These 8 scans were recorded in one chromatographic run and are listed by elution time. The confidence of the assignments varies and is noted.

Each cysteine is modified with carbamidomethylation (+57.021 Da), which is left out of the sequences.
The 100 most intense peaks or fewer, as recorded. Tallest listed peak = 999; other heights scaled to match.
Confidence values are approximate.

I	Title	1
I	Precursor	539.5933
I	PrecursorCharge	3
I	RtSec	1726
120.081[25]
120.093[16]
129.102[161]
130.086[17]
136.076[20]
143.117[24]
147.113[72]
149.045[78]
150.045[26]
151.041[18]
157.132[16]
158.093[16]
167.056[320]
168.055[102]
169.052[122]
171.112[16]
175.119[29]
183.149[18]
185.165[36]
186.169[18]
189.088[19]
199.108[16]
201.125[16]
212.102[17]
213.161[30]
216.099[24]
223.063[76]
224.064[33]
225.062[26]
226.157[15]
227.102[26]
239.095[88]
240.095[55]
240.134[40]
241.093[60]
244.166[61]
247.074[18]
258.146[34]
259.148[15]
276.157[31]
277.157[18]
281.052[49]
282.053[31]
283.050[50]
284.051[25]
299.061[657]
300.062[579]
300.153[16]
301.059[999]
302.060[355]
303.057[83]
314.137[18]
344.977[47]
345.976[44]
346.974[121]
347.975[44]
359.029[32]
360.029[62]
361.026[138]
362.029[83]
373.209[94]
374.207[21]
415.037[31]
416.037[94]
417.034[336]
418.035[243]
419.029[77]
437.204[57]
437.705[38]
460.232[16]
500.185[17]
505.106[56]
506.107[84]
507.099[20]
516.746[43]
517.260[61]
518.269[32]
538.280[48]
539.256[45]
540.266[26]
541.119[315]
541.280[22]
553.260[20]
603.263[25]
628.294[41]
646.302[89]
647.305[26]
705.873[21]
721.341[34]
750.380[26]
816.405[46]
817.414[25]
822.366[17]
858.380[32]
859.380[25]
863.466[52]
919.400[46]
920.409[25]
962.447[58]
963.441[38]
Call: EKPTDTEGLEGSPEK (0.90)
Intensity explained: 11%; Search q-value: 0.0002; Neutral mass: 1615.758 Da
Fragment annotation: 129.102 [y1-H2O], 130.086 [y1-NH3], 147.113 [y1], 240.134 [b2-H2O], 258.146 [b2], 276.157 [y2], 373.209 [y3], 460.232 [y4], 517.260 [y5], 553.260 [b5-H2O], 628.294 [y6-H2O], 646.302 [y6], 647.305 [y6 iso1], 816.405 [y8], 817.414 [y8 iso1], 858.380 [b8], 859.380 [b8 iso1]

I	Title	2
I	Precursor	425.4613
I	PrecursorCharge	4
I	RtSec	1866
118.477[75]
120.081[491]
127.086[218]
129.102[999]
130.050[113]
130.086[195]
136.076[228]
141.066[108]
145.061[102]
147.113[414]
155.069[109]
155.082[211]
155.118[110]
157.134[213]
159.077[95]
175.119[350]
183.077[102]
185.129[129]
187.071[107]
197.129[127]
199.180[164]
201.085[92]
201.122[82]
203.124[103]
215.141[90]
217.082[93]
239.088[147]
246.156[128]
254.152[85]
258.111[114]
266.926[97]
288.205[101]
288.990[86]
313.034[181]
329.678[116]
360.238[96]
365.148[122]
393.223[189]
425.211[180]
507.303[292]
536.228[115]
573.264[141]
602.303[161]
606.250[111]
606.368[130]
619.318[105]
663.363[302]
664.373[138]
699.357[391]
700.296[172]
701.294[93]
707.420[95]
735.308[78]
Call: ADKASDTSSETVFGKR (0.90)
Intensity explained: 19%; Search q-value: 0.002; Neutral mass: 1697.816 Da
Fragment annotation: 120.081 [F immonium], 159.077 [a2], 175.119 [y1], 187.071 [b2], 254.152 [y4++], 360.238 [y3], 507.303 [y4], 606.368 [y5], 707.420 [y6]

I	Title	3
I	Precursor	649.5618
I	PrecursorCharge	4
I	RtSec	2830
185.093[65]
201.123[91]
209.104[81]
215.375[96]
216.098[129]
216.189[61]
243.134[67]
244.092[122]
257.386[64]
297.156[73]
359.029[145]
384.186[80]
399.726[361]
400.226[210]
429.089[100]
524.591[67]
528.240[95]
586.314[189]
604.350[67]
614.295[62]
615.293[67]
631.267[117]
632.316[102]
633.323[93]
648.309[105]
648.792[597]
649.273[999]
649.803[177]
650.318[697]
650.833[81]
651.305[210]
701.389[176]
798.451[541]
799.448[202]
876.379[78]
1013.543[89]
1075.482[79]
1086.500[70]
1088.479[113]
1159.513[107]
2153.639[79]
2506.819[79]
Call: DQPDGSSLSPAQSPSQSQPPAASSLR (0.60)
Neutral mass: 2594.218 Da
Fragment annotation: 216.098 [a2], 244.092 [b2], 297.156 [PAQ internal], 384.186 [SPAQ internal], 399.726 [y8++], 400.226 [y8++ iso1], 528.240 [PSQSQ internal], 604.350 [y6], 701.389 [y7], 798.451 [y8], 799.448 [y8 iso1], 1013.543 [y10]

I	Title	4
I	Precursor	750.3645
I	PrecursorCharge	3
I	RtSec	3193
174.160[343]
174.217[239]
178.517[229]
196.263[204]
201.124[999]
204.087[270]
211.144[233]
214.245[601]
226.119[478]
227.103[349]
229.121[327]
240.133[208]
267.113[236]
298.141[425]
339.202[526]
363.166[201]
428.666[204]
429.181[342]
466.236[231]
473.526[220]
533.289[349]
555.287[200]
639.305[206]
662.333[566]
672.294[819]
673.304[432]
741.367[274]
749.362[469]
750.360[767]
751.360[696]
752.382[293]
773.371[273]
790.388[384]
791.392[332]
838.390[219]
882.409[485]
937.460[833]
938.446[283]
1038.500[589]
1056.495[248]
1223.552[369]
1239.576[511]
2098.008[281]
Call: DKPEAMPLQSNTFQEGTEVK (0.90)
Intensity explained: 42%; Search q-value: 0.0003; Neutral mass: 2248.072 Da
Fragment annotation: 226.119 [b2-H2O], 227.103 [b2-NH3], 339.202 [PLQ internal], 363.166 [NTF internal], 533.289 [y5], 662.333 [y6], 672.294 [b6], 750.360 [p+++], 773.371 [y7-NH3], 790.388 [y7], 791.392 [y7 iso1], 937.460 [y8], 1038.500 [y9], 1239.576 [y11]

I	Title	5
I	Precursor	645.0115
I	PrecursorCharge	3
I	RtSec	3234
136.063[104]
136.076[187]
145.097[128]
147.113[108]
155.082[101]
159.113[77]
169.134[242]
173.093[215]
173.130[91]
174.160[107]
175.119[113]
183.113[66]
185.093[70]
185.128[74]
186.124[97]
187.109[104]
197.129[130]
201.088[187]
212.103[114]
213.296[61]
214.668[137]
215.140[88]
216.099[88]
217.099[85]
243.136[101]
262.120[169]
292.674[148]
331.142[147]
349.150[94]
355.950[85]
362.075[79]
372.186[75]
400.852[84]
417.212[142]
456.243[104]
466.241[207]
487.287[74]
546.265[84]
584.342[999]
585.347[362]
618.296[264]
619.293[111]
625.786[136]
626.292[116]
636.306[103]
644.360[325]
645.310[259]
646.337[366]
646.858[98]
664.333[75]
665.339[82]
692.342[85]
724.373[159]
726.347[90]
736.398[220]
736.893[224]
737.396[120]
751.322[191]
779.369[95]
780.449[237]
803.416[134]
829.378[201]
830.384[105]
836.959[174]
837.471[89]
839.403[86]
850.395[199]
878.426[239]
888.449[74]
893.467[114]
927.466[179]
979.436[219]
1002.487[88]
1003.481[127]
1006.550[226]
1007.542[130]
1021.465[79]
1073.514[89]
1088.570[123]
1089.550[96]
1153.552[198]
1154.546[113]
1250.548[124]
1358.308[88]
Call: FNSLPRPDPEPVPPVGSK (0.99)
Intensity explained: 33%; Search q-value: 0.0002; Neutral mass: 1932.013 Da
Fragment annotation: 147.113 [y1], 187.109 [y4-NH3++], 262.120 [b2], 292.674 [y6++], 331.142 [b3-H2O], 349.150 [b3], 466.241 [PRPD internal], 487.287 [y5], 584.342 [y6], 585.347 [y6 iso1], 736.398 [y14++], 736.893 [y14++ iso1], 737.396 [y14++ iso2], 780.449 [y8], 893.467 [y17++], 927.466 [b8], 1006.550 [y10], 1153.552 [b10], 1154.546 [b10 iso1]

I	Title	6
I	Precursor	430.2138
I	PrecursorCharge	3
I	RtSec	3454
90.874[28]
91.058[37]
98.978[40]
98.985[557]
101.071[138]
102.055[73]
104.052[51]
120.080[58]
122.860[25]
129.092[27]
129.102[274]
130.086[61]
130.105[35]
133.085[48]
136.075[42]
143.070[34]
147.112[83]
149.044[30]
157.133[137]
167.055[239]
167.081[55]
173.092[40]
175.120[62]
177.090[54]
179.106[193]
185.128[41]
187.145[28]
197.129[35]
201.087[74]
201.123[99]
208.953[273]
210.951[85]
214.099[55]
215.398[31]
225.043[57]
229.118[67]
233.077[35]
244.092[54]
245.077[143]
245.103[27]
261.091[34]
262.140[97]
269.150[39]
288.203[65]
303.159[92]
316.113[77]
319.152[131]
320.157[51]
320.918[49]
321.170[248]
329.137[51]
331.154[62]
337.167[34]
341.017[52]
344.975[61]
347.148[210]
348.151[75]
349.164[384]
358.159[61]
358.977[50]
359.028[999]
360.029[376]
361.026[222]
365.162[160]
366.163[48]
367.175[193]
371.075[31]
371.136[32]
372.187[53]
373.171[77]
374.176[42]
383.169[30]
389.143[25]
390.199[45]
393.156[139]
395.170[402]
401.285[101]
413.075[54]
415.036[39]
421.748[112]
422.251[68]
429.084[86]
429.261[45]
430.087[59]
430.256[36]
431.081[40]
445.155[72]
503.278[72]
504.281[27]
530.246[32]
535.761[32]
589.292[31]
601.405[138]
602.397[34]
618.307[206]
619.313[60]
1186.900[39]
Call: AEDELLDLQDK (0.90)
Intensity explained: 17%; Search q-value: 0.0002; Neutral mass: 1287.620 Da
Fragment annotation: 101.071 [Q immonium], 102.055 [E immonium], 129.102 [y1-H2O], 130.086 [y1-NH3], 130.105 [y1-H2O iso1], 147.112 [y1], 173.092 [a2], 201.087 [b2], 262.140 [y2], 316.113 [b3], 372.187 [y3-H2O], 373.171 [y3-NH3], 374.176 [y3-NH3 iso1], 390.199 [y3], 445.155 [b4], 503.278 [y4], 504.281 [y4 iso1], 618.307 [y5], 619.313 [y5 iso1]

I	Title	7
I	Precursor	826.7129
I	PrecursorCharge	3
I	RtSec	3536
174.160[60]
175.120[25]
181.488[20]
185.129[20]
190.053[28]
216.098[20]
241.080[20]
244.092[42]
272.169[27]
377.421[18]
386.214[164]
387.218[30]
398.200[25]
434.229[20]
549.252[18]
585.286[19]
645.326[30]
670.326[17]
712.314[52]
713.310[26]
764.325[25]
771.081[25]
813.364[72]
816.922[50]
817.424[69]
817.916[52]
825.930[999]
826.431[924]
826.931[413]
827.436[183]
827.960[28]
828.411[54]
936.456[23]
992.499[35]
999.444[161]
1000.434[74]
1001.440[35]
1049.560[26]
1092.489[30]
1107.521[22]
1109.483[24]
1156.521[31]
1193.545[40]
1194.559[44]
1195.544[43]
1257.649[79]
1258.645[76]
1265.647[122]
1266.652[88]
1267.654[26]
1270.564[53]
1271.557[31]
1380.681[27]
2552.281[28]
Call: AFKQYANDNGVDGVWTYDDATK (0.90)
Intensity explained: 10%; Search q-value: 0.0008; Neutral mass: 2477.117 Da
Fragment annotation: 434.229 [y4], 549.252 [y5], 712.314 [y6], 813.364 [y7], 999.444 [y8], 1092.489 [b10-NH3], 1195.544 [y21-NH3++], 1270.564 [y11], 1271.557 [y11 iso1]

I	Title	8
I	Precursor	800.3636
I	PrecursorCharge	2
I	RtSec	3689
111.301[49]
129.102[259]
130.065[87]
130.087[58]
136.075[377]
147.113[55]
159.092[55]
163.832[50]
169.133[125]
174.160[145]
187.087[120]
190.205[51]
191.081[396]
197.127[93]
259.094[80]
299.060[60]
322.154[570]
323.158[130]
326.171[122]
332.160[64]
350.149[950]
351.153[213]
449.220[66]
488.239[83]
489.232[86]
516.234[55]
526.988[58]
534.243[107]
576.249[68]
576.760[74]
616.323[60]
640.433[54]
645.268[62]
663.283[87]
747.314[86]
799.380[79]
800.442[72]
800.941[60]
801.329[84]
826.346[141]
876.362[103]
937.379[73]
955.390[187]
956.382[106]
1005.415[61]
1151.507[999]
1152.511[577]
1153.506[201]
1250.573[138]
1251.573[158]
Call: YWVPVEYEEEEK (0.99)
Intensity explained: 76%; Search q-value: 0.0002; Neutral mass: 1598.713 Da
Fragment annotation: 129.102 [y1-H2O], 130.087 [y1-NH3], 136.075 [Y immonium], 147.113 [y1], 159.092 [W immonium], 169.133 [VP-CO internal], 197.127 [VP internal], 259.094 [EE internal], 322.154 [a2], 323.158 [a2 iso1], 326.171 [PVE internal], 350.149 [b2], 351.153 [b2 iso1], 449.220 [b3], 489.232 [PVEY internal], 516.234 [y4-H2O], 534.243 [y4], 576.249 [y9++], 645.268 [y5-H2O], 663.283 [y5], 747.314 [PVEYEE internal], 826.346 [y6], 937.379 [y7-H2O], 955.390 [y7], 1151.507 [y9], 1152.511 [y9 iso1], 1153.506 [y9 iso2], 1250.573 [y10], 1251.573 [y10 iso1]

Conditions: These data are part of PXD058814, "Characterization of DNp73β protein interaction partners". Biological source: Homo sapiens. Experimental condition: strain: Saos-2; material: cells; extract: co-immunoprecipitate. Protein cleavage by trypsin. Tandem mass spectra were obtained on Q Exactive HF by means of HCD fragmentation.